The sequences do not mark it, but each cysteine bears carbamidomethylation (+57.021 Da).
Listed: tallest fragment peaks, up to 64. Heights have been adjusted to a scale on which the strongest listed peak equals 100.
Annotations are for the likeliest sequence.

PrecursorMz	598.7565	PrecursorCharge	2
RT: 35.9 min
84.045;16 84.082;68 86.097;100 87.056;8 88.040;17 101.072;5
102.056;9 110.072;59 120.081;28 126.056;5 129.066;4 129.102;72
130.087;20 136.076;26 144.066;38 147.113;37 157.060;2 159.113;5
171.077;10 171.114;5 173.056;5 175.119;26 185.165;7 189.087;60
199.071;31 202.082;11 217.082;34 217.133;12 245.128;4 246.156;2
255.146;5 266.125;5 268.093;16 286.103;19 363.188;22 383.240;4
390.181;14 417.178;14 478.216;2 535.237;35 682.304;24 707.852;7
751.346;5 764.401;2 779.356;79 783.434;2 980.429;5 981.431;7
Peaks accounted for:
  779.356 y(7)
  129.102 y(1)-H2O
  84.082 Imm-K-NH3
  189.087 a(2)
  147.113 y(1)
  535.237 y(5)
  217.082 b(2)
  199.071 b(2)-H2O
  120.081 Imm-F
  682.304 y(6)
  363.188 y(3)
  130.087 y(1)-NH3
  286.103 b(3)-H2O
  88.040 a(1)
  84.045 Imm-E-H2O
  417.178 int(PFGD)
  390.181 y(7)++
  217.133 int(PF-CO)
  202.082 int(SN)
  102.056 Imm-E
  87.056 Imm-N
  173.056 int(GD)
  980.429 y(9)
  245.128 int(PF)
  478.216 y(4)
Plausible peptides:
1. DTSNPFGDSEK [near certain]
Modifications: none | Molecular formula: C49H73N13O22 | Mass error: -0.7 ppm | Bonds covered: 7 of 10 | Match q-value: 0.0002 | Measured neutral mass: 1195.498 Da | Order not fixed by the main ion series: D1-T2, S3-N4, S9-E10

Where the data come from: The sample comes from Arabidopsis thaliana. Conditions of this sample: strain: Col-0; material: roots; treatment: naphthyl acetic acid; dose: 5 µM; time: 3 days after treatment (17 days growth); medium: 0.3x Murashige and Skoog, 1% sucrose, liquid; extract: anti-GFP co-immunoprecipitation of crosslinked microsomes. Digested with trypsin. The measurements were made on Q Exactive.